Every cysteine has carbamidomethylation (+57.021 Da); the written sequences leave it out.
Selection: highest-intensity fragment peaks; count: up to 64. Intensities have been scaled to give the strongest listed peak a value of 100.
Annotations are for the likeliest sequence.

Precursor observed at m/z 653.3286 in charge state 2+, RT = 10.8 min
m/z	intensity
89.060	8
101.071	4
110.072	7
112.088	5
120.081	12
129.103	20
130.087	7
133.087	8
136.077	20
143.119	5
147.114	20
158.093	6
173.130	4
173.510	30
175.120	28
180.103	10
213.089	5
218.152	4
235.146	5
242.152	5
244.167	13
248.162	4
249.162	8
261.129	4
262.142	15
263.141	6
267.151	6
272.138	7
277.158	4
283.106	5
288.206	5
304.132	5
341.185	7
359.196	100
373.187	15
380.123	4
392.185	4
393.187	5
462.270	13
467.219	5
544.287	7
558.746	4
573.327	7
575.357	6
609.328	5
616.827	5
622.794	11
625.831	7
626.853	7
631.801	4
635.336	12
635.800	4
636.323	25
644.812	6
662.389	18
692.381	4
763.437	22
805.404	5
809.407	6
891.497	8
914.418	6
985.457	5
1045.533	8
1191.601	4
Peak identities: y(1) (175.120) | y(2) (288.206) | y(4) (462.270) | y(5) (575.357) | y(6) (662.389) | y(7) (763.437) | y(8) (891.497) | y(1)-NH3 (158.093) | b(3)-H2O (283.106) | p-NH3^2 (644.812) | imm(Q) (101.071) | imm(R-NH3) (112.088)
Rank 1: EGNNQTSLSSIR (0.99)
Intensity explained: 20%
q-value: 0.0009
Taxon: Saccharomyces cerevisiae
Observed mass: 1304.643 Da
Residues the ladder does not order: E1-N4

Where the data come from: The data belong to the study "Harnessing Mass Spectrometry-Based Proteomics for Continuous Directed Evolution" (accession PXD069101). The sample analysed here came from Saccharomyces cerevisiae. The sample: method: nano C18 LC, Orbitrap Fusion DDA, label-free. The digest was prepared with trypsin. The fragmentation method was HCD.